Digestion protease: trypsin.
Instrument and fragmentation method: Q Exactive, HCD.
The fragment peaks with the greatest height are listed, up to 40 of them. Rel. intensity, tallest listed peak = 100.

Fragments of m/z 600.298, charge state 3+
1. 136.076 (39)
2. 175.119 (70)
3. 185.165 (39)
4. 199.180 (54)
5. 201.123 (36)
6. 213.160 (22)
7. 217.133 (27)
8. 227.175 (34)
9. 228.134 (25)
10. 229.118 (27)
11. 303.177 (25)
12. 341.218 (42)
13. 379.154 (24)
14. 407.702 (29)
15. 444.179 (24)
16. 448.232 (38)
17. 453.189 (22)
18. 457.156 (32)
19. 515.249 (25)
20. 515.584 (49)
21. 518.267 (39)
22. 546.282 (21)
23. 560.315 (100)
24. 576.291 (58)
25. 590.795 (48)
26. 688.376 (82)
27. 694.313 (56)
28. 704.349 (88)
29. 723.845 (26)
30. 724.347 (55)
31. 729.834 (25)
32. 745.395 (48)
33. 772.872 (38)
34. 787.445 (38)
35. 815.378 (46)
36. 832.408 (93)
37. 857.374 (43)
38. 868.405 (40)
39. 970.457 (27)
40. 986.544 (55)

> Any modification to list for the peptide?
Yes, this peptide has carbamidomethylation on C13.

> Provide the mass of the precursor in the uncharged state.
That works out to 1797.872 Da: (m/z − 1.00728) × 3.

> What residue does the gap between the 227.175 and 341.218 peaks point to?
The spacing of 114.043 matches asparagine (N), whose residue mass is 114.043.

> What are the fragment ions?
175.119 → y(1) +R
448.232 → y(3) +C[+57.0215]L
576.291 → y(4) +Q
704.349 → y(5) +Q
832.408 → y(6) +Q
729.834 → y(12)++
227.175 → b(2) +LL
341.218 → b(3) +N
868.405 → b(8)
815.378 → y(6)-NH3
199.180 → a(2)
457.156 → int PEDD

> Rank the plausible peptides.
{"LLNPEDDAVQQQC[+57.0215]LR": "very high"}

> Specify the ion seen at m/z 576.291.
Assignment for m/z 576.291: y(4), i.e. the last 4 residues (QCLR), charge 1+.